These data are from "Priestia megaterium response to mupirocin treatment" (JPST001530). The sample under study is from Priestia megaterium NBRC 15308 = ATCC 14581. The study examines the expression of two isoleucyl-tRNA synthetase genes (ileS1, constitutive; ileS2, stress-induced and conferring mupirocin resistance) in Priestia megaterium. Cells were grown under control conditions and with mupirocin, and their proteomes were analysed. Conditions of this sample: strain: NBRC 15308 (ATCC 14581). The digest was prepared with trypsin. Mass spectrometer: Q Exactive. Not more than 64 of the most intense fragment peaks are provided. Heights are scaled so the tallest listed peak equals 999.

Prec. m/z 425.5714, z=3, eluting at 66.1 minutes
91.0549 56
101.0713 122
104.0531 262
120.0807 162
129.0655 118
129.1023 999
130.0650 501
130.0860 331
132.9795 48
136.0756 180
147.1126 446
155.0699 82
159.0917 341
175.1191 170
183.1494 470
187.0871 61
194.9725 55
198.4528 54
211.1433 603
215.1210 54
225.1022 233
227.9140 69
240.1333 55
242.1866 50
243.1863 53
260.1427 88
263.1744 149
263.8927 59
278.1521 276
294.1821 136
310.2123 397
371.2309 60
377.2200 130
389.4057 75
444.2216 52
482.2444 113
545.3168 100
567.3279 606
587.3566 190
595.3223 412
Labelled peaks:
104.05  immonium M
129.10  y1-H2O
130.09  y1-NH3
147.11  y1
159.09  immonium W
242.19  b2
260.14  y2-H2O
278.15  y2
294.18  y5^2+
310.21  internal-PLV
371.23  b3
377.22  y3
444.22  internal-KEW
587.36  y5
Putative peptide: LKEWMPLVMK
Estimated confidence: high, 99%
Molecular formula: C60H99N13O13S2
Theoretical neutral mass: 1273.6927 Da
Precursor mass error: -0.2 ppm
Bond coverage: 6 of 9
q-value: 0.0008